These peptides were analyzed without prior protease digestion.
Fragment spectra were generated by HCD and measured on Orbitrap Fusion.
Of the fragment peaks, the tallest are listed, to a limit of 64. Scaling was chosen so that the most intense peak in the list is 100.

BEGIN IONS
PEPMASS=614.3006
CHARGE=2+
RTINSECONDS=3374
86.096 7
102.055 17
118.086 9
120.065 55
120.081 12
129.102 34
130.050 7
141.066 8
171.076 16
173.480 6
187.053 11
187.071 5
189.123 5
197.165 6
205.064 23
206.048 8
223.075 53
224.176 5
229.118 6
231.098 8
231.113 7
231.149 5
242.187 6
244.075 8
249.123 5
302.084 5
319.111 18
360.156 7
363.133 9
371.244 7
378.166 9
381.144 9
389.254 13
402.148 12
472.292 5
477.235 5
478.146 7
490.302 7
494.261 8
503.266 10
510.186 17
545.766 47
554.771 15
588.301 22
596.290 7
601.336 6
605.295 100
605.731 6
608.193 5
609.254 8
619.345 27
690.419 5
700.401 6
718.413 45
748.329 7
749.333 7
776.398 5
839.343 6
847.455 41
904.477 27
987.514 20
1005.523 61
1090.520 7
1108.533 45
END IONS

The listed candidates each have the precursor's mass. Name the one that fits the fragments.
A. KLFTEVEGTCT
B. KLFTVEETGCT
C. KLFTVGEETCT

KLFTEVEGTCT, option A.

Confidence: 99%
What each peak is: 86.096 = Imm-L/I, 102.055 = y(1)-H2O, 120.065 = y(1), 120.081 = Imm-F, 187.071 = int EG, 205.064 = y(2)-H2O, 223.075 = y(2), 224.176 = b(2)-H2O, 229.118 = int EV, 231.098 = int TE, 231.113 = int FT-H2O, 242.187 = b(2), 249.123 = int FT, 360.156 = int FTE-H2O, 363.133 = y(4)-H2O, 371.244 = b(3)-H2O, 378.166 = int FTE, 381.144 = y(4), 389.254 = b(3), 472.292 = b(4)-H2O, 477.235 = int FTEV, 490.302 = b(4), 494.261 = b(9)-H2O²⁺, 503.266 = b(9)²⁺, 510.186 = y(5), 545.766 = b(10)-H2O²⁺, 554.771 = b(10)²⁺, 601.336 = b(5)-H2O, 605.295 = p-H2O²⁺, 609.254 = y(6), 619.345 = b(5), 690.419 = a(6), 700.401 = b(6)-H2O, 718.413 = b(6), 839.343 = y(8), 847.455 = b(7), 904.477 = b(8), 987.514 = b(9)-H2O, 1005.523 = b(9), 1090.520 = b(10)-H2O, 1108.533 = b(10)